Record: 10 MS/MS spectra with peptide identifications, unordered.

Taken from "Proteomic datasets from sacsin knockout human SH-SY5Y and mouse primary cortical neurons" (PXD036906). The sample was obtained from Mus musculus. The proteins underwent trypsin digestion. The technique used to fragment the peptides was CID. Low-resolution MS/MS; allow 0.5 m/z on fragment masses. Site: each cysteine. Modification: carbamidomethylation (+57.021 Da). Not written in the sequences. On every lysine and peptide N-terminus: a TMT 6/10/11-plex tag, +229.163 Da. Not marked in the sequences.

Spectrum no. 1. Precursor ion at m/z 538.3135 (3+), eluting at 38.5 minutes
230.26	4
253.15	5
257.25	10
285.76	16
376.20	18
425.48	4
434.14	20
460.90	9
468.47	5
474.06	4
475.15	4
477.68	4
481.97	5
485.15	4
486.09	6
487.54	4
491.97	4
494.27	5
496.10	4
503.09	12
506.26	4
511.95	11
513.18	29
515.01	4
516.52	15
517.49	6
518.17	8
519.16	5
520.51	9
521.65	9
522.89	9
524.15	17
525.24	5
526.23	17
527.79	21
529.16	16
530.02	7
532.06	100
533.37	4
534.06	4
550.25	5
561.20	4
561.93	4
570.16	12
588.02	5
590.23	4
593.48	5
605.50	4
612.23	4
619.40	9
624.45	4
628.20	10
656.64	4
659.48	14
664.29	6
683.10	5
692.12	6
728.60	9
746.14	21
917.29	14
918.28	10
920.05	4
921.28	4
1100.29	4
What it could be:
  MNIASPGTVHK | secure, 98%
Modifications: only the fixed ones | Backbone bonds with an ion: 5 of 10 | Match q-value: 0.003
Ion assignments: 257.25 -> y2^2 | 376.20 -> y1 | 434.14 -> y6^2 | 477.68 -> y7^2 | 513.18 -> y2 or y8^2 | 532.06 -> p-H2O^3 | 570.16 -> b3-H2O or y9^2 | 612.23 -> y3 | 619.40 -> b10^2 | 659.48 -> b4 | 746.14 -> b5

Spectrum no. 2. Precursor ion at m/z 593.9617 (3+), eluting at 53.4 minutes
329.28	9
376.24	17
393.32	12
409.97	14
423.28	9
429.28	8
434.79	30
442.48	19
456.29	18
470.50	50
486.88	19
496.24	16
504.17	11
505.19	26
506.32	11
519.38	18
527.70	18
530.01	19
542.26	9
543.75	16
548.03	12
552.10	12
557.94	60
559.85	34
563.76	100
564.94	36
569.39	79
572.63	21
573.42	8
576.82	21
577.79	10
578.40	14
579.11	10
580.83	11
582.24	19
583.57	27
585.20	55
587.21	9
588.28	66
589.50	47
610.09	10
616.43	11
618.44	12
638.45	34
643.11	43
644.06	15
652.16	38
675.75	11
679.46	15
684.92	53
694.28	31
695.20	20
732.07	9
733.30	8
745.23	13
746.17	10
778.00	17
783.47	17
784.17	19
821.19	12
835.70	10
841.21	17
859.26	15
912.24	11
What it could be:
  EHFPQAFSVDMSR | probable, 90%
Modifications: only the fixed ones | Backbone bonds with an ion: 7 of 12 | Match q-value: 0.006
Ion assignments: 393.32 -> y3 | 434.79 -> b5^2 | 470.50 -> b6^2 | 496.24 -> b2 | 543.75 -> b7^2 | 569.39 -> y10^2 | 587.21 -> b8^2 | 588.28 -> p-H2O^3 | 643.11 -> y11^2 | 694.28 -> y6 or b10^2

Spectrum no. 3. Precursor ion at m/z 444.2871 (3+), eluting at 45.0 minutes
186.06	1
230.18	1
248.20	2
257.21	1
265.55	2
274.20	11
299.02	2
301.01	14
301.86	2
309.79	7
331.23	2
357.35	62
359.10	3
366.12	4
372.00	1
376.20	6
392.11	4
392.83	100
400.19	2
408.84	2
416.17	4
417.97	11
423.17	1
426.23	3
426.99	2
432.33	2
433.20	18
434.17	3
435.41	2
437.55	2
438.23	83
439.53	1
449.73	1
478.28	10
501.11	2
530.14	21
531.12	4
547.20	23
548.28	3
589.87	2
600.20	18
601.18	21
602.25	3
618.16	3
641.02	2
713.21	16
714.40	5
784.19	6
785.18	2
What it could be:
  TGIVLANGK | secure, 99%
Modifications: only the fixed ones | Backbone bonds with an ion: 6 of 8 | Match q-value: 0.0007
Ion assignments: 274.20 -> y3^2 | 301.01 -> b4^2 or y4-NH3^2 | 309.79 -> y4^2 | 331.23 -> b1 | 357.35 -> b5^2 | 359.10 -> y1-NH3 | 366.12 -> y5^2 | 376.20 -> y1 | 392.83 -> b6^2 | 433.20 -> y2 | 434.17 -> y2 isotope | 438.23 -> p-H2O^3 | 478.28 -> b8^2 | 530.14 -> y3-NH3 | 531.12 -> y3-NH3 isotope | 547.20 -> y3 | 548.28 -> y3 isotope | 600.20 -> b4 | 601.18 -> y4-NH3 | 602.25 -> y4-NH3 isotope | 618.16 -> y4 | 713.21 -> b5 | 714.40 -> b5 isotope | 784.19 -> b6 | 785.18 -> b6 isotope

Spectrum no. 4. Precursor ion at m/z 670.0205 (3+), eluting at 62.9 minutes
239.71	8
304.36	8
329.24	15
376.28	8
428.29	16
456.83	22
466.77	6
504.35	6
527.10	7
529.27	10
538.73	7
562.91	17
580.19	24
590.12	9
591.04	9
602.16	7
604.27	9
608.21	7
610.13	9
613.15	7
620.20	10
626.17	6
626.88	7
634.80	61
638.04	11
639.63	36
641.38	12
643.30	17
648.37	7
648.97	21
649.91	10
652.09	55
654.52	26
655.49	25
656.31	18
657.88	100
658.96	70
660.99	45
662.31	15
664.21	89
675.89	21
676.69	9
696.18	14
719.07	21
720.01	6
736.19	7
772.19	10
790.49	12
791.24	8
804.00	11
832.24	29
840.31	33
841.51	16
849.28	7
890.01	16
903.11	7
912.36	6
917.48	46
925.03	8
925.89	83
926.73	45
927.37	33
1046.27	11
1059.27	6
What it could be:
  VVTENCNLLEEFRR | secure, 99%
Modifications: only the fixed ones | Backbone bonds with an ion: 10 of 13 | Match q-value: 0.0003
Ion assignments: 239.71 -> y3^2 | 304.36 -> y4^2 | 329.24 -> b1 | 428.29 -> b2 | 529.27 -> b3 | 538.73 -> y8^2 | 580.19 -> b8^2 | 664.21 -> p-H2O^3 | 675.89 -> y10^2 | 736.19 -> y5 | 791.24 -> y12^2 | 840.31 -> y13^2 | 849.28 -> y6 | 917.48 -> b13^2

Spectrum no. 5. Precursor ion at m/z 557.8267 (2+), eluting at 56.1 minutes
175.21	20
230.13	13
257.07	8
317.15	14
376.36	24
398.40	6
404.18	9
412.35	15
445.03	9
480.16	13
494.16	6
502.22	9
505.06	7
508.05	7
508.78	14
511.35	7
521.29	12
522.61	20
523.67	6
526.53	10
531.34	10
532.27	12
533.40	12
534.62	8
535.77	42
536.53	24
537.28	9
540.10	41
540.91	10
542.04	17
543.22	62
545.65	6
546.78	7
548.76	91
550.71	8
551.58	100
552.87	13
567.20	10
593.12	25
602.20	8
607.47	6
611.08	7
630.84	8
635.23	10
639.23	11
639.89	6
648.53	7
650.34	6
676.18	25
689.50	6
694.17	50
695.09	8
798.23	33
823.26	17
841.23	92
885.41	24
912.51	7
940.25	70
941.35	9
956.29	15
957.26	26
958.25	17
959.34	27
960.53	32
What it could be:
  SYLTFVR | secure, 99%
Modifications: only the fixed ones | Backbone bonds with an ion: 6 of 6 | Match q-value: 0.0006
Ion assignments: 480.16 -> b2 | 505.06 -> y4-NH3 | 548.76 -> p-H2O^2 | 593.12 -> b3 | 635.23 -> y5 | 676.18 -> b4-H2O | 694.17 -> b4 | 695.09 -> b4 isotope | 798.23 -> y6 | 823.26 -> b5-H2O | 841.23 -> b5 | 940.25 -> b6 | 941.35 -> b6 isotope

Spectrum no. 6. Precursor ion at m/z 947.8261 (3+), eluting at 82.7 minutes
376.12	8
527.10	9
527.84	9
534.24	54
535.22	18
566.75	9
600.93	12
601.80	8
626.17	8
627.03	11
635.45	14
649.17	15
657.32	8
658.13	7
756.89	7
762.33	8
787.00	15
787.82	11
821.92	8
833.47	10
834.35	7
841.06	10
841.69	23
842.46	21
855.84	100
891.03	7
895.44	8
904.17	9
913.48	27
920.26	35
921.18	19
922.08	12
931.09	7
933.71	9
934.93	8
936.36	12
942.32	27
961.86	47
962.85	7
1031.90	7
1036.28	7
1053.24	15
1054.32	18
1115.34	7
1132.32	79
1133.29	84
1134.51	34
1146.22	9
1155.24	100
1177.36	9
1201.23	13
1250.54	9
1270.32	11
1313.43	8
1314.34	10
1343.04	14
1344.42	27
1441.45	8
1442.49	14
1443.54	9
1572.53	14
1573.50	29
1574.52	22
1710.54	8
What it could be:
  LFSQQGYFLQMHPDGTIDGTK | secure, 99%
Modifications: only the fixed ones | Backbone bonds with an ion: 13 of 20 | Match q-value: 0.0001
Ion assignments: 376.12 -> y1 | 527.10 -> b7^2 | 534.24 -> y3 | 535.22 -> y3 isotope | 566.75 -> y9^2 | 626.17 -> y10-H2O^2 | 635.45 -> y10^2 | 649.17 -> y4 | 657.32 -> b9^2 | 762.33 -> y5 | 787.00 -> b11^2 | 833.47 -> b5 or y20^3 | 855.84 -> b12^2 | 904.17 -> b13^2 | 920.26 -> y7 | 921.18 -> y7 isotope | 961.86 -> b14^2 | 1036.28 -> b7-NH3 | 1053.24 -> b7 | 1115.34 -> y9-NH3 | 1132.32 -> y9 | 1133.29 -> y18^2 | 1250.54 -> y20^2 | 1313.43 -> b9 | 1441.45 -> b10 | 1572.53 -> b11

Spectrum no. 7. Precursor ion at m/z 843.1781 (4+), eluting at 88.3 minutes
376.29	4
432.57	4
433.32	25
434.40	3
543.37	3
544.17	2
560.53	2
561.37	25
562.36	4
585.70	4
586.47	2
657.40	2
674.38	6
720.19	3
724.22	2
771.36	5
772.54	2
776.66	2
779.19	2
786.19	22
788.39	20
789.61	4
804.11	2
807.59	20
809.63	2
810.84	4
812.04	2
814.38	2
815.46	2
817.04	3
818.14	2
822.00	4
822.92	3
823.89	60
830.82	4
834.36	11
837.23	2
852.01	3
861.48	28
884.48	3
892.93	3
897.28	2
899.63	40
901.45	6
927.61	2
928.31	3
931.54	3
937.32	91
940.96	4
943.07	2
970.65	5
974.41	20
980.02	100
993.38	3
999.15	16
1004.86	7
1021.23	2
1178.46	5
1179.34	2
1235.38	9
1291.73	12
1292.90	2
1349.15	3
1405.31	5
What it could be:
  EREHNFQPGDNVEVCEGELINLQGK | secure, 99%
Modifications: only the fixed ones | Backbone bonds with an ion: 8 of 24 | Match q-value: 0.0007
Ion assignments: 376.29 -> y1 | 433.32 -> y2 | 434.40 -> y2 isotope | 543.37 -> y3-H2O | 561.37 -> y3 | 562.36 -> y3 isotope | 674.38 -> y4 | 786.19 -> b18^3 or y12-H2O^2 | 788.39 -> y5 | 823.89 -> b19^3 | 861.48 -> b20^3 | 884.48 -> y6-NH3 | 899.63 -> b21^3 | 901.45 -> y6 | 937.32 -> b22^3 | 940.96 -> b14^2 | 980.02 -> b23^3 | 1178.46 -> b18^2 | 1235.38 -> b19^2 | 1291.73 -> b20^2 | 1405.31 -> b22^2

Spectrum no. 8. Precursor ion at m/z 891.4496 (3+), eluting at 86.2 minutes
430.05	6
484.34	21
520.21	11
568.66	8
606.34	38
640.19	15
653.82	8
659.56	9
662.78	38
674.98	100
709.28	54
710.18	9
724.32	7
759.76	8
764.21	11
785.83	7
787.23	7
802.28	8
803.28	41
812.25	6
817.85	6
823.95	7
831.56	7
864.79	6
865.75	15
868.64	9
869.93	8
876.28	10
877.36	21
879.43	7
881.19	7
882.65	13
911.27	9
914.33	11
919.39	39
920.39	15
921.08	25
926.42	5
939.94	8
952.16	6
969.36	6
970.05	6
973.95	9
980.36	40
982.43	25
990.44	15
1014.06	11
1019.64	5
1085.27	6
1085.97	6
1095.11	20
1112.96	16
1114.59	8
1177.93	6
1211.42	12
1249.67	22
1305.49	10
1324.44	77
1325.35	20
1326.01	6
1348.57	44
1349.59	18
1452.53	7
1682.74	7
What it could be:
  CDSTAFGADGLPTCAPLPQPVLR | probable, 90%
Modifications: only the fixed ones | Backbone bonds with an ion: 11 of 22 | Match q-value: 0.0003
Ion assignments: 520.21 -> b8^2 | 606.34 -> b10^2 | 653.82 -> b11-H2O^2 | 662.78 -> b11^2 | 674.98 -> y12^2 | 709.28 -> y6 | 710.18 -> y6 isotope | 759.76 -> y14^2 | 764.21 -> b5 | 817.85 -> y15^2 | 877.36 -> b15^2 | 881.19 -> y17^2 | 911.27 -> b6 | 919.39 -> y8 | 920.39 -> y8 isotope | 982.43 -> b17^2 | 990.44 -> y9 | 1085.97 -> b19-H2O^2 | 1095.11 -> b19^2 | 1211.42 -> b10 | 1249.67 -> b22^2 | 1324.44 -> b11 | 1325.35 -> b11 isotope | 1348.57 -> y12 | 1349.59 -> y12 isotope | 1682.74 -> b14

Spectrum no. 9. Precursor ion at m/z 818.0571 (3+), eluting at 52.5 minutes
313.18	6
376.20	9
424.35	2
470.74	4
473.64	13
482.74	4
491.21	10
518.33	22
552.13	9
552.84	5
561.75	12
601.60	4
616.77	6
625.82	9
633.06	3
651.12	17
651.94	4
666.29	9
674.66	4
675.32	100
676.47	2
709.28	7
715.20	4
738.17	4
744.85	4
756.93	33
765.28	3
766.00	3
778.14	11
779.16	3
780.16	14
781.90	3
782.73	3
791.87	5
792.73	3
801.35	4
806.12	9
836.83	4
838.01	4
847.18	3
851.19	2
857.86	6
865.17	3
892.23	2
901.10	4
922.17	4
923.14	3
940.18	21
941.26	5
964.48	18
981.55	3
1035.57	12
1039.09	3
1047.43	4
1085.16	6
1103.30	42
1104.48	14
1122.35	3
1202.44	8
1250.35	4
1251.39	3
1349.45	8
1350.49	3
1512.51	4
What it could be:
  CTTSVSVASQVYCECDK | secure, 99%
Modifications: only the fixed ones | Backbone bonds with an ion: 11 of 16 | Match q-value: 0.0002
Ion assignments: 376.20 -> y1 | 470.74 -> y5^2 | 491.21 -> y2 or b2 | 518.33 -> b8^2 | 552.13 -> y6^2 | 561.75 -> b9^2 | 616.77 -> b10-H2O^2 | 625.82 -> b10^2 | 651.12 -> y3 | 651.94 -> y3 isotope | 666.29 -> b11-H2O^2 or y8^2 | 675.32 -> b11^2 | 709.28 -> y9^2 | 744.85 -> y10^2 | 756.93 -> b12^2 | 778.14 -> b5 | 779.16 -> b5 isotope | 780.16 -> y4 | 836.83 -> b13^2 | 865.17 -> b6 | 940.18 -> y5 | 941.26 -> y5 isotope | 964.48 -> b7 | 1035.57 -> b8 | 1039.09 -> b16^2 | 1103.30 -> y6 | 1104.48 -> y6 isotope | 1122.35 -> b9 | 1202.44 -> y7 | 1250.35 -> b10 | 1251.39 -> b10 isotope | 1349.45 -> b11 | 1350.49 -> b11 isotope | 1512.51 -> b12

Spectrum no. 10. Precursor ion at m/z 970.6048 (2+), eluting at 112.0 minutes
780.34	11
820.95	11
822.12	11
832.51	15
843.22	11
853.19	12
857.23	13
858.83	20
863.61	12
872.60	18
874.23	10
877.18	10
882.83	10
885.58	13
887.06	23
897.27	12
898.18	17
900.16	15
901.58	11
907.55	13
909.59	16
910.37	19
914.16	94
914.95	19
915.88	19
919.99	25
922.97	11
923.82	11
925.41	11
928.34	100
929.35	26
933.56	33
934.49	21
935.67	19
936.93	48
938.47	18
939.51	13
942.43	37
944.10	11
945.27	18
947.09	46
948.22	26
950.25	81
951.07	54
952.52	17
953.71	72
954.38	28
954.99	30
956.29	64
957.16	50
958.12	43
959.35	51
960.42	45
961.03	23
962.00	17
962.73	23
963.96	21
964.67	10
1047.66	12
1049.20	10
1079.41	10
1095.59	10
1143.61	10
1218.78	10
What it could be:
  APVLVALALIEGGMK | probable, 85%
  another sequence or form | outside chance, 15%
Modifications: only the fixed ones | Backbone bonds with an ion: 3 of 14 | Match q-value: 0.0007
Ion assignments: 863.61 -> y6 | 964.67 -> b8 | 1047.66 -> y8